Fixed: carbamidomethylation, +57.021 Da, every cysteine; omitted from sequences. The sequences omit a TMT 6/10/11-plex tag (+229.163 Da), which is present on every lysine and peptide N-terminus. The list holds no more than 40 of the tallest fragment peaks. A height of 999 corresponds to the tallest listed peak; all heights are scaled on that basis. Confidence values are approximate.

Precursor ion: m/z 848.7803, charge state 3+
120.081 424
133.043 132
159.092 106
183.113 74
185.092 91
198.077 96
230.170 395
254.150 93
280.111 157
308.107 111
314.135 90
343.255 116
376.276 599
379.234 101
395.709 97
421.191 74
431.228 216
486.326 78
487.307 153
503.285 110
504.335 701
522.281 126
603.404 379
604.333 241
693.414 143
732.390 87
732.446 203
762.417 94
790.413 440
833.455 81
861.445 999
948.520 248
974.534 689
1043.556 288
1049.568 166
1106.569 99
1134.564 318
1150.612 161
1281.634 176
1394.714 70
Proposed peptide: LCTWAICFLTTSEEVQK [99%]
Monoisotopic mass: 2543.3170 Da; Mass error: +0.8 ppm; Cleavages seen: 15 of 16; Source protein: Cytochrome P450 20A1 (CYP20A1, Q6UW02); Protein's organism: Homo sapiens
Identified fragments:
- 376.28: y1
- 504.34: y2
- 603.40: y3
- 732.45: y4
- 948.52: y6
- 1049.57: y7
- 1150.61: y8
- 343.26: b1
- 503.29: b2
- 604.33: b3
- 790.41: b4
- 861.45: b5
- 974.53: b6
- 1134.56: b7
- 1281.63: b8
- 1394.71: b9
- 486.33: y2-H2O
- 487.31: y2-NH3
- 762.42: a4
- 833.46: a5
- 1106.57: a7
- 280.11: internal CF-CO
- 308.11: internal CF
- 421.19: internal ICF
- 120.08: immonium F
- 133.04: immonium C(cam)
- 159.09: immonium W
- 230.17: intact tag

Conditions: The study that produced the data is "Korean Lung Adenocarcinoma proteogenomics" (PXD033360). The sample was taken from Homo sapiens. Sample details: material: lung tissue; clinical group: never-smoker lung adenocarcinoma without EGFR or ALK alteration; extract: tryptic peptides, high-pH reversed-phase fraction, global proteome; fraction: 22. Protein digestion was performed with trypsin. Fragment spectra were generated by HCD and measured on Q Exactive.